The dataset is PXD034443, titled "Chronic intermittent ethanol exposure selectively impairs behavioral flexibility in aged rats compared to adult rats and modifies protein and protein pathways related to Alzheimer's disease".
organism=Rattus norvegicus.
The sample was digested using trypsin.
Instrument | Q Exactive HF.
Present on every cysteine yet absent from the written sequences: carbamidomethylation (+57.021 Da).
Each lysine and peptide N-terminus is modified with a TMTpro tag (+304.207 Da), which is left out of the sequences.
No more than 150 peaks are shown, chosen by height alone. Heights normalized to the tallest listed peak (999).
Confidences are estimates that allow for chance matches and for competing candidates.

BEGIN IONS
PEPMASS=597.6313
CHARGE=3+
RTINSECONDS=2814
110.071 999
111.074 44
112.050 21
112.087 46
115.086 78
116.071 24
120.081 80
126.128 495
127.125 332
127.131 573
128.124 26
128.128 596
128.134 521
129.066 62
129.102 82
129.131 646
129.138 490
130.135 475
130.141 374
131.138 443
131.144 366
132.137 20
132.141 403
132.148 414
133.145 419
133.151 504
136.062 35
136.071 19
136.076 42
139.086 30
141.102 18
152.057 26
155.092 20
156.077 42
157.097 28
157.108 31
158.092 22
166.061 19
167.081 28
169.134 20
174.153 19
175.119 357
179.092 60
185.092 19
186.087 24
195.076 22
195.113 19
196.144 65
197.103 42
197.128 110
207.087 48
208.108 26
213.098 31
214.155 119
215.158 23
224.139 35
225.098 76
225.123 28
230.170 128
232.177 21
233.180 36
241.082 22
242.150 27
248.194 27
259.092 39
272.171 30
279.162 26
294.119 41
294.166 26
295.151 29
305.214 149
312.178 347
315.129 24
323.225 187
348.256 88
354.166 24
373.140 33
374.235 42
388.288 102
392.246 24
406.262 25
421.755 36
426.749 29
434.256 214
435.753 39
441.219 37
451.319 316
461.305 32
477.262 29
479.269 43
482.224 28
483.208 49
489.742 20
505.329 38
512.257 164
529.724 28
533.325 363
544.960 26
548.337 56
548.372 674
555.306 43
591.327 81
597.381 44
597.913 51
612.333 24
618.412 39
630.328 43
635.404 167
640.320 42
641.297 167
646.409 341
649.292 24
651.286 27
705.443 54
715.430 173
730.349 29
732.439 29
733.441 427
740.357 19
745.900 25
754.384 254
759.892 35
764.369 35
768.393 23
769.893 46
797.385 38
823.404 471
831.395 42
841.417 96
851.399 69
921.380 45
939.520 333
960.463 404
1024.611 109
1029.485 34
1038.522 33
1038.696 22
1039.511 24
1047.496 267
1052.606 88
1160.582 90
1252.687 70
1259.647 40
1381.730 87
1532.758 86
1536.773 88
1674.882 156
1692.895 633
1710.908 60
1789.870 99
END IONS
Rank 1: EVLSHS(ph)LEAEHR (99%)
PTMs: phosphorylation on S6
Chemical formula: C67[13C]7H121N20[15N]2O27P
Monoisotopic mass: 1789.8685 Da
Precursor mass error: +2.0 ppm
Cleavages seen: 11 of 11
Observed mass: 1789.872 Da
Order not fixed by the main ion series: none
Ions assigned:
- 110.07: Imm-H
- 129.13: reporter ion
- 128.13: reporter ion
- 127.13: reporter ion
- 128.13: reporter ion
- 133.15: reporter ion
- 126.13: reporter ion
- 129.14: reporter ion
- 130.14: reporter ion
- 823.40: y7-H3PO4
- 131.14: reporter ion
- 733.44: b4
- 133.15: reporter ion
- 132.15: reporter ion
- 960.46: y8-H3PO4
- 132.14: reporter ion
- 130.14: reporter ion
- 131.14: reporter ion
- 533.33: b2
- 175.12: y1
- 312.18: y2
- 646.41: b3
- 939.52: b6-H3PO4
- 127.13: reporter ion
- 1047.50: y9-H3PO4
- 754.38: y6
- 434.26: b1
- 715.43: b4-H2O
- 641.30: y5
- 512.26: y4
- 305.21: whole tag
- 1160.58: y10-H3PO4
- 1052.61: b7-H3PO4
- 1381.73: b10-H3PO4
- 591.33: b8-H3PO4^2+
- 225.10: internal-SH
- 1252.69: b9-H3PO4
- 705.44: a4
- 207.09: internal-SH-H2O
- 112.09: Imm-R-NH3
- 921.38: y7
- 111.07: Imm-H isotope
- 630.33: y11-H3PO4^2+
- 197.10: internal-SH-CO
- 640.32: b8^2+
- 1259.65: y11-H3PO4
- 435.75: b5^2+
- 618.41: a3
- 505.33: a2
- 441.22: y3
- 759.89: b11-H3PO4^2+
- 157.11: y1-H2O
- 295.15: y2-NH3
- 426.75: b5-H2O^2+
- 529.72: y8^2+
- 128.12: reporter ion
- 294.17: y2-H2O
- 406.26: a1
- 158.09: y1-NH3
- 132.14: reporter ion
- 740.36: b10^2+